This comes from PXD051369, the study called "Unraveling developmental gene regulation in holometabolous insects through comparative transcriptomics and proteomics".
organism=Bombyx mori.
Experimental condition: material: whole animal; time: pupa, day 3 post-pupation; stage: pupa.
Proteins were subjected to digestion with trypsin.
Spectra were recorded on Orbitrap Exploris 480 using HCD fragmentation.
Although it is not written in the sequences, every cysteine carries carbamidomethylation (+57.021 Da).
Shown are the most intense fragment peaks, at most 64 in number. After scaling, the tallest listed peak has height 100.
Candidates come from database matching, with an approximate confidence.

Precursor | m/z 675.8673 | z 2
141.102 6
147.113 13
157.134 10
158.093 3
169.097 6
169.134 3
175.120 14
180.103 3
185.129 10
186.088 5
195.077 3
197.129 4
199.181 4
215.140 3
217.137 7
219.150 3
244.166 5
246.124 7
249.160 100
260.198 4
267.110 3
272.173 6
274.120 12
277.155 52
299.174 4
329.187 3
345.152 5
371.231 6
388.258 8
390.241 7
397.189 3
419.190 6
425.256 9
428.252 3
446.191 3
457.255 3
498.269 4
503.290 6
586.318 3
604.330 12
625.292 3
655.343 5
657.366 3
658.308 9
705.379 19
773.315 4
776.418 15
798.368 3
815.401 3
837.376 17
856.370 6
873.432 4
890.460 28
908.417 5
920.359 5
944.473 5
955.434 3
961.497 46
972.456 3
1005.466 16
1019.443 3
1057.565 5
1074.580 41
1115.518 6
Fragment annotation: 147.113 [y1 +K]; 260.198 [y2 +L]; 388.258 [y3 +Q]; 604.330 [y5 +TD]; 705.379 [y6 +T]; 776.418 [y7 +A]; 890.460 [y8 +N]; 961.497 [y9 +A]; 1074.580 [y10 +I]; 277.155 [b2 +YI]; 390.241 [b3 +I]; 371.231 [y3-NH3]; 586.318 [y5-H2O]; 873.432 [y8-NH3]; 944.473 [y9-NH3]; 1057.565 [y10-NH3]; 249.160 [a2]; 157.134 [internal IA-CO]; 158.093 [internal AN-CO]; 185.129 [internal IA]; 186.088 [internal AN]; 299.174 [internal IAN]; 446.191 [internal TTDQ]
Peptide matches:
1) YIIANATTDQLK [secure, 99%]
Modified residues: none; Precursor mass error: +0.7 ppm; Cleavages seen: 9 of 11; Protein match: TOG domain-containing protein (A0A8R2M1S6); Residues: 539-550; Species: Bombyx mori